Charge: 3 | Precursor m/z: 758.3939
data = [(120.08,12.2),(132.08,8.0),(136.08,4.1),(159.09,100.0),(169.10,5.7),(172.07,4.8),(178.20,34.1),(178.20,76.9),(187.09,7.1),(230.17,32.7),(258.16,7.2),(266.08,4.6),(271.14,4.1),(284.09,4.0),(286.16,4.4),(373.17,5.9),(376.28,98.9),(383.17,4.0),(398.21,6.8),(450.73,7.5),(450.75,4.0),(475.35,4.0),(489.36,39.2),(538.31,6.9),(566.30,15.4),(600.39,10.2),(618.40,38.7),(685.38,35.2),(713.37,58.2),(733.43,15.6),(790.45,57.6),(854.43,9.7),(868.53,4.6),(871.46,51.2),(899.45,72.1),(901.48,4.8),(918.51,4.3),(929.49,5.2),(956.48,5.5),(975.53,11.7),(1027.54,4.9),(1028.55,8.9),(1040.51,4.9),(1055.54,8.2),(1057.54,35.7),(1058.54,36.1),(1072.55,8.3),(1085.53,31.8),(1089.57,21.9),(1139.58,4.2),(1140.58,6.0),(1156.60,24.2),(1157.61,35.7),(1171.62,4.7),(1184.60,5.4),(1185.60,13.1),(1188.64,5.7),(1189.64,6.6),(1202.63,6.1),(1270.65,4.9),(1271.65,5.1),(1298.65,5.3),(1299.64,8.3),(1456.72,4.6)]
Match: RGPSPAFWWVNGQGDEIK[TMT6plex], probability 99%
Monoisotopic mass: 2272.1592 Da; Backbone bonds with an ion: 13 of 17; Protein: Acyl-coenzyme A synthetase ACSM1, mitochondrial (Acsm1, Q91VA0); Location: 64-81; Neutral mass: 2272.160 Da; Order taken from the database: R1-S4, P5-A6
Ion assignments: 376.28 is y1, 489.36 is y2, 618.40 is y3, 733.43 is y4, 790.45 is y5, 918.51 is y6, 975.53 is y7, 1089.57 is y8, 1188.64 is y9, 854.43 is y12(2+), 398.21 is b4, 566.30 is b6, 713.37 is b7, 899.45 is b8, 1085.53 is b9, 1184.60 is b10, 1298.65 is b11, 600.39 is y3-18, 901.48 is y6-17, 450.75 is y6-18(2+), 1072.55 is y8-17, 1171.62 is y9-17, 929.49 is y14-18(2+), 538.31 is a6, 685.38 is a7, 871.46 is a8, 1057.54 is a9, 1156.60 is a10, 1270.65 is a11, 169.10 is internal PA, 172.07 is internal NG, 258.16 is internal WV-28, 271.14 is internal VNG, 286.16 is internal WV, 373.17 is internal WW, 120.08 is immonium F, 159.09 is immonium W, 230.17 is cleaved tag, 1058.54 is a9 13C, 1189.64 is y9 13C, 1271.65 is a11 13C, 1299.64 is b11 13C

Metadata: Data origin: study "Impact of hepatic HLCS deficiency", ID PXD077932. Sample: Mus musculus. The sample: run type: fraction series; material: liver; genotype: Hlcs floxed; time: 24 h fasted; tmt mix: eGFP-injected control and iCre-injected Hlcs liver knockout; fraction: 5. Digestion: trypsin. Fragmentation by HCD; spectra measured on Orbitrap Fusion Lumos.